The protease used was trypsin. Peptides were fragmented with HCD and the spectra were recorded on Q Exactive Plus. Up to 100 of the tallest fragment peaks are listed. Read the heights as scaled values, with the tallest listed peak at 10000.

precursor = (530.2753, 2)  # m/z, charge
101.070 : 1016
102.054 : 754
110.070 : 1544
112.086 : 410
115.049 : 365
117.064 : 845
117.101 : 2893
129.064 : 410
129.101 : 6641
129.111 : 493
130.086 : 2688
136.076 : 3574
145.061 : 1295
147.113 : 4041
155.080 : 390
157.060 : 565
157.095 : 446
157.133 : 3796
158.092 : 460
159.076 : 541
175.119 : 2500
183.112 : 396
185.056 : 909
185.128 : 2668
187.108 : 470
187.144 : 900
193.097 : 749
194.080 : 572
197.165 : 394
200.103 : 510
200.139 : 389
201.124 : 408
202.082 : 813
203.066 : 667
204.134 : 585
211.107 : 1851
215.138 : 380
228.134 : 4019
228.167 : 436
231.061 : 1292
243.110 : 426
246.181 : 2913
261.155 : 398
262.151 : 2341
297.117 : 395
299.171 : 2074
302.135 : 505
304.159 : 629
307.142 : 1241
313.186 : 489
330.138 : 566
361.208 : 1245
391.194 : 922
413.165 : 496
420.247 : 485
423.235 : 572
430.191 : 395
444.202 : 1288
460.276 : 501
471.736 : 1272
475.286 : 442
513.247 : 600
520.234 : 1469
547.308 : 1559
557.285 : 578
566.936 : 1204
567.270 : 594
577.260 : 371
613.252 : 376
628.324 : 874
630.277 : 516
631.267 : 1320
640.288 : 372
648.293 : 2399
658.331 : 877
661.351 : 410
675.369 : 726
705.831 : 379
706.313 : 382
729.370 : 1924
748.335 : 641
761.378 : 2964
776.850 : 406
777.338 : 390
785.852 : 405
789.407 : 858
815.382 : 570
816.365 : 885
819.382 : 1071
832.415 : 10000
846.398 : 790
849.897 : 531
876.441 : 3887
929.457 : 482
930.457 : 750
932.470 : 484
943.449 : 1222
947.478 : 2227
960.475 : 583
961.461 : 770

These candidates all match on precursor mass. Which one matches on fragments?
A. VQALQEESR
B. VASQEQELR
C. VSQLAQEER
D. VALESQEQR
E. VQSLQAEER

VQALQEESR, option A. Matched b and y ions stand at 10 for A, 2 for B, 4 for C, 3 for D and 5 for E.

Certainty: secure, 99%
Fragment ions: 101.070 [imm(Q)], 102.054 [imm(E)], 112.086 [imm(R-NH3)], 158.092 [y1-NH3], 175.119 [y1], 200.139 [a2], 211.107 [b2-NH3], 228.134 [b2], 262.151 [y2], 299.171 [b3], 313.186 [internal-QAL], 391.194 [y3], 471.736 [y8-H2O 2+], 520.234 [y4], 631.267 [y5-NH3], 648.293 [y5], 761.378 [y6], 815.382 [y7-NH3], 832.415 [y7], 943.449 [y8-NH3], 960.475 [y8]